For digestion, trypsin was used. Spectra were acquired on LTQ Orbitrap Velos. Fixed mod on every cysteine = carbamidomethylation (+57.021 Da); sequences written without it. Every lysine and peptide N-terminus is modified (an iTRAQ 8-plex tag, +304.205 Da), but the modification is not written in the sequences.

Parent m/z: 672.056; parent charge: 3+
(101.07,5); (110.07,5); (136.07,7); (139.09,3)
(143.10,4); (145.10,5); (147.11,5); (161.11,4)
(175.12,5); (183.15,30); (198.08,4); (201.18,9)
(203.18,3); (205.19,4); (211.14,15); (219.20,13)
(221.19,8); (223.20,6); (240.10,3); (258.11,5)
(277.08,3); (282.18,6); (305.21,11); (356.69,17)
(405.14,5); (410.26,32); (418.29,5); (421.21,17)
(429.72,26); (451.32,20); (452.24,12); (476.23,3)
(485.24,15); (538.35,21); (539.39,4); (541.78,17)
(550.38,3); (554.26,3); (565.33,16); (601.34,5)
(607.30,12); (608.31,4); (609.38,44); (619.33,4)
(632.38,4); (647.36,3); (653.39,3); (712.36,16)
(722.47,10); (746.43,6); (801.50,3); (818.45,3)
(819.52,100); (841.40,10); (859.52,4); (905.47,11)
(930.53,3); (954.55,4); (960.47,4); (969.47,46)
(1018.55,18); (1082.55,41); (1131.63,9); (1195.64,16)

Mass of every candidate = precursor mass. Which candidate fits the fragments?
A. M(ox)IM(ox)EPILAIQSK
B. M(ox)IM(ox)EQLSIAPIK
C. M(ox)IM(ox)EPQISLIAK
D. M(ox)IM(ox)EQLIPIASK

D, which is M(ox)IM(ox)EQLIPIASK. Count the b and y ions that match: 6 for A, 7 for B, 5 for C and 13 for D.

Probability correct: 99%
Assignments:
m/z 819.52: y5
m/z 969.47: b5
m/z 609.38: y3
m/z 1082.55: b6
m/z 410.26: y5++
m/z 183.15: internal IP-CO
m/z 538.35: y2
m/z 451.32: y1
m/z 1018.55: b6-CH4SO
m/z 565.33: b2
m/z 1195.64: b7
m/z 712.36: b3
m/z 211.14: internal IP
m/z 452.24: b1
m/z 305.21: tag ion
m/z 905.47: b5-CH4SO
m/z 722.47: y4
m/z 841.40: b4
m/z 1131.63: b7-CH4SO
m/z 282.18: internal PIA
m/z 405.14: internal M(ox)EQ
m/z 258.11: internal EQ
m/z 101.07: Q immonium
m/z 240.10: internal EQ-H2O
m/z 801.50: y5-H2O
m/z 277.08: internal M(ox)E